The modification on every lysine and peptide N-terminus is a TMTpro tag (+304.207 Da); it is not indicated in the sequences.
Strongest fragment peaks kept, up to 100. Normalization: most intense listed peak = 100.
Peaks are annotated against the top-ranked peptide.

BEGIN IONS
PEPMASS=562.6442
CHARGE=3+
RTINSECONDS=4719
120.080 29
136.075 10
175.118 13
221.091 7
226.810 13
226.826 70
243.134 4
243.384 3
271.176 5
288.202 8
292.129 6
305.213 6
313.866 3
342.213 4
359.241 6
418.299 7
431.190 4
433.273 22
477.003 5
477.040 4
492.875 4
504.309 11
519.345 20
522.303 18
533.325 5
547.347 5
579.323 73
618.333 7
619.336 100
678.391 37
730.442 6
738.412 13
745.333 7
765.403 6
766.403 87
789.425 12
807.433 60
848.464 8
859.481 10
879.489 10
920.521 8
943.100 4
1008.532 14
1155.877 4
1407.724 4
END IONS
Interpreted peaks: F immonium at 120.080, Y immonium at 136.075, y1 at 175.118, int(GY) at 221.091, int(IE) at 243.134, y2-NH3 at 271.176, y2 at 288.202, int(GYA) at 292.129, whole tag at 305.213, y3-NH3 at 342.213, y3 at 359.241, b1 at 433.273, b2 at 504.309, y4 at 522.303, y5 at 579.323, b3 at 619.336, y6 at 678.391, a4 at 738.412, b4 at 766.403, y7-H2O at 789.425, y7 at 807.433, b5 at 879.489, y8 at 920.521, b6 at 1008.532
Best candidate: QADFIEVGYALR
Chance of being right: 0.99
Modified residues: only the fixed ones | Molecular formula: C71[13C]7H121N17[15N]2O22 | Calculated monoisotopic mass: 1684.9109 Da | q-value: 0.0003 | Protein match: Type II secretion system protein J (Bd1588, Q6MMN8) | Residues: 154-165 | Organism: Bdellovibrio bacteriovorus

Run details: The sample derives from Bdellovibrio bacteriovorus HD100. Conditions of this sample: strain: HD100 and K-12 MG1655; material: cell pellet; genotype: wild type; medium: Ca/HEPES buffer. Protein cleavage by trypsin. Mass spectrometer: Orbitrap Fusion Lumos.